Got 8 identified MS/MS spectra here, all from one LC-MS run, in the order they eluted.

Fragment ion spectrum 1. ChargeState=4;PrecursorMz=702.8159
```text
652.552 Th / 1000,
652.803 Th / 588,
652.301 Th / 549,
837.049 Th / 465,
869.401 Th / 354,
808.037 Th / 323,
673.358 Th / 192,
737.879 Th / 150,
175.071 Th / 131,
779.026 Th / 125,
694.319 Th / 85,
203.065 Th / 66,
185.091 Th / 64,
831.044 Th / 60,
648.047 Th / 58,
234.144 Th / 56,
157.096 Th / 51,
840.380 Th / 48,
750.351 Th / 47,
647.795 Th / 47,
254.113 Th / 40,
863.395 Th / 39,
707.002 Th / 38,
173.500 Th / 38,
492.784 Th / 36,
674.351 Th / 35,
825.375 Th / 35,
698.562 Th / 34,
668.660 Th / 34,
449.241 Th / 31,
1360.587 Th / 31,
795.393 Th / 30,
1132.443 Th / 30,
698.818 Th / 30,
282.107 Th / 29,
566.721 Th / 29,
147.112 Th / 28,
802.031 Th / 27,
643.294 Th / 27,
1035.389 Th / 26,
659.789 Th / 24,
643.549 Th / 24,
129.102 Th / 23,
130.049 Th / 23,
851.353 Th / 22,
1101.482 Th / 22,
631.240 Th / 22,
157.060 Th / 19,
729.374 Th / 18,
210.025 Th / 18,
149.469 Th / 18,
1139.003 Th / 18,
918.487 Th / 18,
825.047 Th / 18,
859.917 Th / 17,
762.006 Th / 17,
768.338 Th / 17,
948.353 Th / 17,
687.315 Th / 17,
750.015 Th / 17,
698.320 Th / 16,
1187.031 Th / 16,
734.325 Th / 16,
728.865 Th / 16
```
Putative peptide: DSPSSSEDREEDEPSSRPVTSQTASK
Match confidence: high, 99%
Peak assignments: 147.112: y1, 234.144: y2, 918.487: y9, 673.358: y13(2+), 449.241: y13(3+), 737.879: y14(2+), 795.393: y15(2+), 859.917: y16(2+), 668.660: y18(3+), 707.002: y19(3+), 750.015: y20(3+), 779.026: y21(3+), 808.037: y22(3+), 837.049: y23(3+), 869.401: y24(3+), 652.301: y24(4+), 203.065: b2, 129.102: y1-18, 282.107: b3-18, 175.071: a2, 698.320: prec-18(4+), 698.562: prec-17(4+), 652.552: y24(4+) M+1, 652.803: y24(4+) M+2, 698.818: prec-17(4+) M+1

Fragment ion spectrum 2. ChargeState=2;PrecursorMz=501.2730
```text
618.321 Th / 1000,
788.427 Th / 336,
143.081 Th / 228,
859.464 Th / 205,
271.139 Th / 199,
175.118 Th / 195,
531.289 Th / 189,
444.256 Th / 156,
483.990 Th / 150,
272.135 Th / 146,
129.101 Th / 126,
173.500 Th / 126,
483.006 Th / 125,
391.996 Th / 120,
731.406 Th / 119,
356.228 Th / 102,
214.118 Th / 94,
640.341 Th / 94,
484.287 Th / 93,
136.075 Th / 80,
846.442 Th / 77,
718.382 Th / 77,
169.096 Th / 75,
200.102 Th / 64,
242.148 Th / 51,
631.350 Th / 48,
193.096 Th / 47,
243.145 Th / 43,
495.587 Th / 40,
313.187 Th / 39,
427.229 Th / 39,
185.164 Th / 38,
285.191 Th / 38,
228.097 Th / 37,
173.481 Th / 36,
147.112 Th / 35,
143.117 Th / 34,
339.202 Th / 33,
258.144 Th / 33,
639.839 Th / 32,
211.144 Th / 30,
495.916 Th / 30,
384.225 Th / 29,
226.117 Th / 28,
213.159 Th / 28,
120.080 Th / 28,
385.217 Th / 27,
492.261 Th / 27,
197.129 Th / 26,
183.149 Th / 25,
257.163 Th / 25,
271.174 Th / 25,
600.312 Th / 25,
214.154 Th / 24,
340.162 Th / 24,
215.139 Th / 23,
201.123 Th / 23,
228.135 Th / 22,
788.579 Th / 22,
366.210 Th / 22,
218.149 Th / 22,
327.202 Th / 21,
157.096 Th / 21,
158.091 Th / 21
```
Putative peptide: AAAGISSPATR
Match confidence: high, 99%
Peak assignments: 175.118: y1, 444.256: y4, 531.289: y5, 618.321: y6, 731.406: y7, 366.210: y7(2+), 788.427: y8, 859.464: y9, 143.081: b2, 214.118: b3, 271.139: b4, 384.225: b5, 158.091: y1-17, 427.229: y4-17, 600.312: y6-18, 243.145: a4, 356.228: a5, 492.261: prec-18(2+), 169.096: internal PA, 200.102: internal AAG, 201.123: internal IS, 242.148: internal AGI, 258.144: internal GIS, 313.187: internal AAGI

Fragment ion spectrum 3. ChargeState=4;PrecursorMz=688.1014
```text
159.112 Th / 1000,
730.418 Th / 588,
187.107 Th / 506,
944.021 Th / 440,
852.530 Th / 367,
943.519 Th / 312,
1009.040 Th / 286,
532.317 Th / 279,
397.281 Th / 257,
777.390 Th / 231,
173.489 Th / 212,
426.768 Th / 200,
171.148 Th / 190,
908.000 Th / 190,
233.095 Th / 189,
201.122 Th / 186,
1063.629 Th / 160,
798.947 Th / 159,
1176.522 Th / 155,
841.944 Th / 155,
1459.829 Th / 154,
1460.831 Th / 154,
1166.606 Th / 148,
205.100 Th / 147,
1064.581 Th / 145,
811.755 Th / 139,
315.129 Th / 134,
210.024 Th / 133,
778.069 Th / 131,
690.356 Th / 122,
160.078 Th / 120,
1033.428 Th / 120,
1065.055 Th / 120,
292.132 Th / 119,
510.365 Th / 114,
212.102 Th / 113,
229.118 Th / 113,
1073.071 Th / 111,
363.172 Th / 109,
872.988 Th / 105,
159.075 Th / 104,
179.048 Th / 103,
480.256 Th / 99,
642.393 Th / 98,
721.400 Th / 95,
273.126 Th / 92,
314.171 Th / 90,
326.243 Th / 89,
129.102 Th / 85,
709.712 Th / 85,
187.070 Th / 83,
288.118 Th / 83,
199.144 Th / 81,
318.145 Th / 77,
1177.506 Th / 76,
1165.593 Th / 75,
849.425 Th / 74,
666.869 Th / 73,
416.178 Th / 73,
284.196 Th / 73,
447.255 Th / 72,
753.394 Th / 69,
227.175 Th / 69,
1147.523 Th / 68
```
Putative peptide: SVMTGEQMAAFHPPTTPNPLERPIK
Match confidence: fairly high, 90%
Peak assignments: 642.393: y5, 852.530: y7, 426.768: y7(2+), 1063.629: y9, 532.317: y9(2+), 1459.829: y13, 730.418: y13(2+), 798.947: y14(2+), 908.000: y16(2+), 943.519: y17(2+), 1009.040: y18(2+), 1073.071: y19(2+), 187.107: b2, 318.145: b3, 129.102: y1-18, 159.112: a2, 159.075: internal TG, 187.070: internal GE, 205.100: internal MT-28, 212.102: internal PN, 233.095: internal MT, 288.118: internal TGE, 315.129: internal GEQ, 416.178: internal TGEQ, 944.021: y17(2+) M+1, 1460.831: y13 M+1

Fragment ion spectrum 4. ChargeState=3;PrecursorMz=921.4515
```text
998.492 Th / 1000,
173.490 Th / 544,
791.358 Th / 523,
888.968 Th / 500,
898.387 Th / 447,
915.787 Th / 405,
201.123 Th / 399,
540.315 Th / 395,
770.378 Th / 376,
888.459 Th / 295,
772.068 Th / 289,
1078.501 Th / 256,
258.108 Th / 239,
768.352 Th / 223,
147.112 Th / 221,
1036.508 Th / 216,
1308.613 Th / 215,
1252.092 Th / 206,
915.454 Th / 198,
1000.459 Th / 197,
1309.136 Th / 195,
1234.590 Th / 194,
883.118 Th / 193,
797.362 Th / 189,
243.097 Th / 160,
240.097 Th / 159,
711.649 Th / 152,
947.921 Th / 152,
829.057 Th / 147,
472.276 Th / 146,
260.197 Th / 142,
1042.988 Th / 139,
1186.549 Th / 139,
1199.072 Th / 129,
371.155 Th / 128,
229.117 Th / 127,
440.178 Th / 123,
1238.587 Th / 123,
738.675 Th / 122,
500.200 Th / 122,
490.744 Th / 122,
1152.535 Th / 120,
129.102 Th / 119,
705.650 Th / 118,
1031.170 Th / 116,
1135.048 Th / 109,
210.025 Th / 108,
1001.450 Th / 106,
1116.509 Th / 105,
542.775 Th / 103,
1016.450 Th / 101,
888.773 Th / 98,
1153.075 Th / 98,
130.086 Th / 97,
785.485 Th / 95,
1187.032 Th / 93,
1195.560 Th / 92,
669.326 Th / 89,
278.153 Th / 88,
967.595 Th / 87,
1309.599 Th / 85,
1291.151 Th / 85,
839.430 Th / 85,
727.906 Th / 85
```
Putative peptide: DAFDAGERPSFDRDTDVHTVASLLK
Match confidence: fairly high, 90%
Peak assignments: 147.112: y1, 260.197: y2, 967.595: y9, 727.906: y13(2+), 883.118: y24(3+), 898.387: b16(2+), 947.921: b17(2+), 1016.450: b18(2+), 1116.509: b20(2+), 1195.560: b22(2+), 1252.092: b23(2+), 1308.613: b24(2+), 129.102: y1-18, 130.086: y1-17, 1186.549: b22-18(2+), 1187.032: b22-17(2+), 915.454: prec-18(3+), 915.787: prec-17(3+), 240.097: internal AGE-18, 258.108: internal AGE

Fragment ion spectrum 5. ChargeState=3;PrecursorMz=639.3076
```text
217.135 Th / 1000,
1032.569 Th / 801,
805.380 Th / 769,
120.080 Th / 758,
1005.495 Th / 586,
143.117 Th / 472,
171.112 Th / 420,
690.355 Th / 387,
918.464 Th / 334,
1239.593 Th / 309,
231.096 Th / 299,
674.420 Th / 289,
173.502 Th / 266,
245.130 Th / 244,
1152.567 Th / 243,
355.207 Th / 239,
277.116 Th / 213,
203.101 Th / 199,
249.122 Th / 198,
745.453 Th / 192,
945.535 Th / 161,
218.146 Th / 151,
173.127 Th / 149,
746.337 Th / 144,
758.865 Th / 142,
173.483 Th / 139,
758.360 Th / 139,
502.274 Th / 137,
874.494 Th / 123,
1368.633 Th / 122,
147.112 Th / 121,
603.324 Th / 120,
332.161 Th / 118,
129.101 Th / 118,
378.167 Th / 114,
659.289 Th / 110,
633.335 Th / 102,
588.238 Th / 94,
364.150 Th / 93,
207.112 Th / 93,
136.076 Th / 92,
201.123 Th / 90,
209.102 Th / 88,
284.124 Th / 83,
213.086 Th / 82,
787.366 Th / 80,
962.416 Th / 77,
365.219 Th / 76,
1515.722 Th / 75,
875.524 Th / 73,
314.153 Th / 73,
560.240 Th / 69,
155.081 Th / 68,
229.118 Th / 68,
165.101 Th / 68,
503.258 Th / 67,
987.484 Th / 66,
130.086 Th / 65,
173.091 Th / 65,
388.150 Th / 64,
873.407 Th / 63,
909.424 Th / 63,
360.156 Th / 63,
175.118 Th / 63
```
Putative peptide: VATEFESFSLDSTFHAK
Match confidence: high, 99%
Peak assignments: 147.112: y1, 218.146: y2, 355.207: y3, 502.274: y4, 603.324: y5, 690.355: y6, 805.380: y7, 918.464: y8, 1005.495: y9, 503.258: y9(2+), 1152.567: y10, 1239.593: y11, 1368.633: y12, 1515.722: y13, 758.360: y13(2+), 873.407: y15(2+), 171.112: b2, 129.101: y1-18, 130.086: y1-17, 201.123: y2-17, 787.366: y7-18, 987.484: y9-18, 746.337: b7-18, 143.117: a2, 155.081: internal AT-18, 173.091: internal AT, 203.101: internal TE-28, 209.102: internal HA, 213.086: internal TE-18, 229.118: internal LD, 231.096: internal TE, 249.122: internal TF, 277.116: internal EF, 360.156: internal TEF-18, 364.150: internal FES, 378.167: internal TEF, 120.080: imm F, 758.865: y13(2+) M+1

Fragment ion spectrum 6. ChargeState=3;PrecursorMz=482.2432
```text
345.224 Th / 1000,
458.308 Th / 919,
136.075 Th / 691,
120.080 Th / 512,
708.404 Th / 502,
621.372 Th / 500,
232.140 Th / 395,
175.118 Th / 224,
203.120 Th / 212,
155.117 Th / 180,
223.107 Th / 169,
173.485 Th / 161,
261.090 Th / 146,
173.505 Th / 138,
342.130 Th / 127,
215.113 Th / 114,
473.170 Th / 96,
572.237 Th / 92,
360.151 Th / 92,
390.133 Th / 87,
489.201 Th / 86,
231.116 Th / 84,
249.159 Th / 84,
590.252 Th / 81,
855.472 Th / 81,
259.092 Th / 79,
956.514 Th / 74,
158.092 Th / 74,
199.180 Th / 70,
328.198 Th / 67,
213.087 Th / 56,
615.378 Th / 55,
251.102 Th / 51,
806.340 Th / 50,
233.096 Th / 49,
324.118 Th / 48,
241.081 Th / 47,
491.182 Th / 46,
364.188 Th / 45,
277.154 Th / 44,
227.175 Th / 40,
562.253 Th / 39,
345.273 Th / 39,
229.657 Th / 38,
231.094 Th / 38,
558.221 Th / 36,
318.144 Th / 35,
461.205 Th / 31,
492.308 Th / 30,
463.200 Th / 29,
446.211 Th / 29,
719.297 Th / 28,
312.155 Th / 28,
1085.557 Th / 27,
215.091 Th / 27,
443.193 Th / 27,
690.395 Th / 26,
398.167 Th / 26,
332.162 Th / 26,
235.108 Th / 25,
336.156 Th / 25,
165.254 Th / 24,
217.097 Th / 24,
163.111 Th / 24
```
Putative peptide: VMEETFSYLLGR
Match confidence: high, 99%
Peak assignments: 175.118: y1, 232.140: y2, 345.224: y3, 458.308: y4, 229.657: y4(2+), 621.372: y5, 708.404: y6, 855.472: y7, 956.514: y8, 1085.557: y9, 231.116: b2, 489.201: b4, 590.252: b5, 158.092: y1-17, 215.113: y2-17, 328.198: y3-17, 690.395: y6-18, 572.237: b5-18, 719.297: b6-18, 806.340: b7-18, 203.120: a2, 332.162: a3, 461.205: a4, 562.253: a5, 199.180: internal LL-28, 217.097: internal FS-18, 223.107: internal SY-28, 227.175: internal LL, 233.096: internal ME-28, 235.108: internal FS, 241.081: internal EE-18, 249.159: internal YL-28, 251.102: internal SY, 259.092: internal EE, 261.090: internal ME, 277.154: internal YL, 318.144: internal TFS-18, 336.156: internal TFS, 364.188: internal SYL, 390.133: internal MEE, 491.182: internal MEET, 120.080: imm F, 136.075: imm Y

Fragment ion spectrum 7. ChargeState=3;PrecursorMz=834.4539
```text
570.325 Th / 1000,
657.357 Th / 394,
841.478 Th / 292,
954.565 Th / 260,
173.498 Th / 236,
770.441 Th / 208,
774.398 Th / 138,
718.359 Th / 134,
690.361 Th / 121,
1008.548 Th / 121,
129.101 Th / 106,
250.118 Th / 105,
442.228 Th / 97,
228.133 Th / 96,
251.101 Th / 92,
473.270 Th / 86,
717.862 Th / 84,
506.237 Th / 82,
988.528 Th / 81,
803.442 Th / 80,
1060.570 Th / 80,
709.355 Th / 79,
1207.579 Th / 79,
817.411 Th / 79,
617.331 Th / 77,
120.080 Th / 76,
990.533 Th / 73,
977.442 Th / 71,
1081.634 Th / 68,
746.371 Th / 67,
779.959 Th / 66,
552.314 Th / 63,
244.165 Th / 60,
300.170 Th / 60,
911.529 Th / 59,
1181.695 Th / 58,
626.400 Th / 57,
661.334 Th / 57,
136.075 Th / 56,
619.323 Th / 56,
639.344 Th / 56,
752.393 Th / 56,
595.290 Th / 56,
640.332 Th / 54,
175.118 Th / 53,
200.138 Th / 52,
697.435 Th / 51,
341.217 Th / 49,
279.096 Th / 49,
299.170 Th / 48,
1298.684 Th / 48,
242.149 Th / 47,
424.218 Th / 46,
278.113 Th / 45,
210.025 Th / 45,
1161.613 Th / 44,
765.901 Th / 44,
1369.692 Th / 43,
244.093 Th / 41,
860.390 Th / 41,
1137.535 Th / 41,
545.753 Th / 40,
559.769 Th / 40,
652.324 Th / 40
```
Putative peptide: VKGFGGAMTDATALNILALSPPTQK
Match confidence: fairly high, 90%
Peak assignments: 473.270: y4, 570.325: y5, 657.357: y6, 770.441: y7, 841.478: y8, 954.565: y9, 1181.695: y11, 1207.579: b13, 717.862: b15(2+), 774.398: b16(2+), 129.101: y1-18, 228.133: y4-18(2+), 552.314: y5-18, 639.344: y6-18, 640.332: y6-17, 300.170: b7-18(2+), 559.769: b12-18(2+), 595.290: b13-18(2+), 652.324: b14-17(2+), 299.170: internal ALN, 341.217: internal LNI, 424.218: internal PPTQ, 120.080: imm F, 718.359: b15(2+) M+1
Probable co-eluting peptide: EGMTKDEC(cam)LQFTANALALAMER, 3+, precursor 833.73. Ions: 175.118: y1, 506.237: y4, 619.323: y5, 690.361: y6, 803.442: y7, 988.528: y9

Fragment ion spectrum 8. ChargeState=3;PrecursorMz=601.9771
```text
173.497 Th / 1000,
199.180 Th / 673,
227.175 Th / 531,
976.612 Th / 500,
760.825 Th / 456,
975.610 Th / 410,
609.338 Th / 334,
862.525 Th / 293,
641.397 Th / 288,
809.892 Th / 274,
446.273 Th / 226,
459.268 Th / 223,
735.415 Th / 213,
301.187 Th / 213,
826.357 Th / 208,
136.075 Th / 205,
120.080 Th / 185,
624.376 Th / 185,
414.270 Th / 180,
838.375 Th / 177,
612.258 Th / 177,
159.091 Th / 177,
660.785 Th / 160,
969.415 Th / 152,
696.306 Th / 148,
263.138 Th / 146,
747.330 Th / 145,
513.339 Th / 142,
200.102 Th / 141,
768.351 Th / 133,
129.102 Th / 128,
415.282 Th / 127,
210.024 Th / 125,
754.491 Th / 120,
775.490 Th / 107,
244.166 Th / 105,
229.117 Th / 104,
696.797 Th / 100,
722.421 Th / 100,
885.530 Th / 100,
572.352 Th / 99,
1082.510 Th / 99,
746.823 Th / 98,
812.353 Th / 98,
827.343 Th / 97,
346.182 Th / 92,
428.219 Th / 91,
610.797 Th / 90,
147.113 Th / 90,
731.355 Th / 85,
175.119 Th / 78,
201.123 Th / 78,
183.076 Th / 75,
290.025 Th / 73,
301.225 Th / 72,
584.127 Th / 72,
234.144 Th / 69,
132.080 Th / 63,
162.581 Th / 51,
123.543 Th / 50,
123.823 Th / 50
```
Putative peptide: KYQSMEAMLLYLASR
Match confidence: fairly high, 90%
Peak assignments: 175.119: y1, 446.273: y4, 609.338: y5, 722.421: y6, 838.375: b7, 969.415: b8, 1082.510: b9, 136.075: imm Y

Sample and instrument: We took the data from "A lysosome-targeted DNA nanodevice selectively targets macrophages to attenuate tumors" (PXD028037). Organism of origin: Mus musculus. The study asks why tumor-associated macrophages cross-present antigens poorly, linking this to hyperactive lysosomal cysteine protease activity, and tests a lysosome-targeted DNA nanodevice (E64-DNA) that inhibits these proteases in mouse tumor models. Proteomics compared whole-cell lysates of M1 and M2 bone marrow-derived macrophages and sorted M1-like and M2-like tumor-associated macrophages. The digesting enzyme was trypsin. Setup: Orbitrap Fusion Lumos, HCD.